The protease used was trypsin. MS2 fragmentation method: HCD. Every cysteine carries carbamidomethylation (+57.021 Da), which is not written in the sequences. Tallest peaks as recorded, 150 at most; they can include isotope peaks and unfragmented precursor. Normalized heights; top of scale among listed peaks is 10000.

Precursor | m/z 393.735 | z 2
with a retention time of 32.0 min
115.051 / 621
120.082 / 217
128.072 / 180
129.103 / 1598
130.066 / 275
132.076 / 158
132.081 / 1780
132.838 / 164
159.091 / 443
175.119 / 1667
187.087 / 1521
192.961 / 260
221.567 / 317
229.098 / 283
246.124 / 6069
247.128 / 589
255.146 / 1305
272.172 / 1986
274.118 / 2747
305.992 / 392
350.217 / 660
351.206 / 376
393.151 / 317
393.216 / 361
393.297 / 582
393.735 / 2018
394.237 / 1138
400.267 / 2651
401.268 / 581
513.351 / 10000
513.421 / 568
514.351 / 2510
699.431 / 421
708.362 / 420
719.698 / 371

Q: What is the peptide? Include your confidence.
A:
1. SWLKPR [very strong, 99%]

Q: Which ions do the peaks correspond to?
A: imm W at 159.09, y1 at 175.12, a2 at 246.12, a2 M+1 at 247.13, y2-NH3 at 255.15, y2 at 272.17, b2 at 274.12, y5++ at 350.22, precursor++ at 393.74, precursor++ M+1 at 394.24, y3 at 400.27, y3 M+1 at 401.27, y4 at 513.35, y4 M+1 at 514.35, y5 at 699.43